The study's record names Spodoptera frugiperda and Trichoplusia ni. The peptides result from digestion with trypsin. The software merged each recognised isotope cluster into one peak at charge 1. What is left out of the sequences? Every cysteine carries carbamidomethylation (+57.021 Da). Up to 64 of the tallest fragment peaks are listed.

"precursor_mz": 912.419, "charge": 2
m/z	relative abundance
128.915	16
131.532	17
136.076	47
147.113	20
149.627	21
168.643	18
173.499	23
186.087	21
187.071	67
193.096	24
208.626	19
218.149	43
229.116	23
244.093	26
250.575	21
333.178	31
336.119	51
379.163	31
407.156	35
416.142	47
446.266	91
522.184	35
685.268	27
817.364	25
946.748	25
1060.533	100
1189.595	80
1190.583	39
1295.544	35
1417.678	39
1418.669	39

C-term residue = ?
It is lysine (K).

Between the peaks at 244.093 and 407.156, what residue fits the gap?
They sit 163.063 apart, and that matches tyrosine (Y) (residue mass 163.063).

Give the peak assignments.
1060.533 = y10; 446.266 = y4; 187.071 = b2; 336.119 = int GYD; 136.076 = Y immonium; 218.149 = y2; 1417.678 = y13; 407.156 = b4; 522.184 = b5; 379.163 = a4; 333.178 = y3; 244.093 = b3; 147.113 = y1

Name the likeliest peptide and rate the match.
1) N[Deamidated]AGYDIESENNGIIDAK (prob. 95%)

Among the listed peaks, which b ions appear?
b2, b3, b4 and b5.

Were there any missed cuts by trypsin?
Missed sites: 0.